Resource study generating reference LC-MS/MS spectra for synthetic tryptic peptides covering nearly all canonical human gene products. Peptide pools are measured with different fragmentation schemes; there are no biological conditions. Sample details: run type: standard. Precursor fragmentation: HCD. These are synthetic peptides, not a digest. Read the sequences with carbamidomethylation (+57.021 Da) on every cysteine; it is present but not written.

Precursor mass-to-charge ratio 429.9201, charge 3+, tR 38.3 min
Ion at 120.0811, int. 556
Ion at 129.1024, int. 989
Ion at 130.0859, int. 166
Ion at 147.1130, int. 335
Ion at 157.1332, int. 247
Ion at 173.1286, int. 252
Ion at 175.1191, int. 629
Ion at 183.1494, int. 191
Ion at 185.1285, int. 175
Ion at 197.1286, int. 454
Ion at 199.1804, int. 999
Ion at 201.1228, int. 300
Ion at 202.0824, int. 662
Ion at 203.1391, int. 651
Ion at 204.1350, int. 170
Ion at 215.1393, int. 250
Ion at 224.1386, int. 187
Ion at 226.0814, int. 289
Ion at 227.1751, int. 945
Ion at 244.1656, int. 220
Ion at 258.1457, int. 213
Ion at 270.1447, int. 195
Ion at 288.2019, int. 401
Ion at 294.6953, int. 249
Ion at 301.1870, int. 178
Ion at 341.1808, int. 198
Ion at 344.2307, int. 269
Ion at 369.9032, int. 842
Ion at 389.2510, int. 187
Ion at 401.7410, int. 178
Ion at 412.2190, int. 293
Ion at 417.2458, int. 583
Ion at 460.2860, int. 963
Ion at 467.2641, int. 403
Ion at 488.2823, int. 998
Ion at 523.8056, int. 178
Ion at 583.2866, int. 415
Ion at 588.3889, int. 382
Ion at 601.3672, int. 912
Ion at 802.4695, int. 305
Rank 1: QLIMDVKALTR
Assignment confidence: high, 99%
PTMs: none; Formula: C56H102N16O16S; Monoisotopic mass: 1286.7380 Da; Share of listed intensity explained: 26%; Cleavages seen: 8 of 10; Residues the ladder does not order: Q1-L2, L9-T10
Peak labels: y_1 = 175.1191, b_2-H2O = 224.1386, y_5 2+ = 294.6953, y_6 2+ = 344.2307, y_3 = 389.2510, y_7 2+ = 401.7410, y_4 = 460.2860, y_8 2+ = 467.2641, y_9 2+ = 523.8056, b_5-H2O = 583.2866, y_5 = 588.3889, y_7 = 802.4695